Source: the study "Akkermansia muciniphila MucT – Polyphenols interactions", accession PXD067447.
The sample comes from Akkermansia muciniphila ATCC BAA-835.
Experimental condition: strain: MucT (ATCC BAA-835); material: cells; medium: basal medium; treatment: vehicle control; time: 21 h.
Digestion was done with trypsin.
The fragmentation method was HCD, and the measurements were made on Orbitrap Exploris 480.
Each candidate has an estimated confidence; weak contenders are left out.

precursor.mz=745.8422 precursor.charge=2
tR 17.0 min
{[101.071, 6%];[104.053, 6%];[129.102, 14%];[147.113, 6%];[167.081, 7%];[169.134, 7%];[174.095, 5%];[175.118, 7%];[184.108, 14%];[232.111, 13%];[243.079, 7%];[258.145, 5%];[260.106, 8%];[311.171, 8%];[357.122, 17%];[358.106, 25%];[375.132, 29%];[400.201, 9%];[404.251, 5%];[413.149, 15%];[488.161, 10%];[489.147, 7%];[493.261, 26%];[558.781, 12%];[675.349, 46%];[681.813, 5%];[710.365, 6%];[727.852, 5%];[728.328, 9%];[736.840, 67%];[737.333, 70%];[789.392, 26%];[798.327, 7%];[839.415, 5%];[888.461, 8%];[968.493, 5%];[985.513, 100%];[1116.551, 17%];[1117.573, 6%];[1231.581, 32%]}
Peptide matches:
* QMDMPVNPC[Propionamide]KEK, probability 0.75
Neutral mass: 1489.670 Da
Peak annotations:
{[101.071, 6%] <a1>;[104.053, 6%] <imm M>;[129.102, 14%] <y1-H2O>;[147.113, 6%] <y1>;[167.081, 7%] <unknown>;[169.134, 7%] <unknown>;[174.095, 5%] <unknown>;[175.118, 7%] <unknown>;[184.108, 14%] <unknown>;[232.111, 13%] <a2>;[243.079, 7%] <b2-NH3>;[258.145, 5%] <y2-H2O>;[260.106, 8%] <b2>;[311.171, 8%] <internal-PVN>;[357.122, 17%] <b3-H2O>;[358.106, 25%] <b3-NH3>;[375.132, 29%] <b3>;[400.201, 9%] <internal-PC[Propionamide]K>;[404.251, 5%] <y3>;[413.149, 15%] <unknown>;[488.161, 10%] <b4-H2O>;[489.147, 7%] <b4-NH3>;[493.261, 26%] <y8^2>;[558.781, 12%] <y9^2>;[675.349, 46%] <y5>;[681.813, 5%] <y11^2>;[710.365, 6%] <internal-PVNPC[Propionamide]K>;[727.852, 5%] <unknown>;[728.328, 9%] <unknown>;[736.840, 67%] <parent-H2O^2>;[737.333, 70%] <parent-NH3^2>;[789.392, 26%] <y6>;[798.327, 7%] <b7-H2O>;[839.415, 5%] <unknown>;[888.461, 8%] <y7>;[968.493, 5%] <y8-NH3>;[985.513, 100%] <y8>;[1116.551, 17%] <y9>;[1117.573, 6%] <unknown>;[1231.581, 32%] <y10>}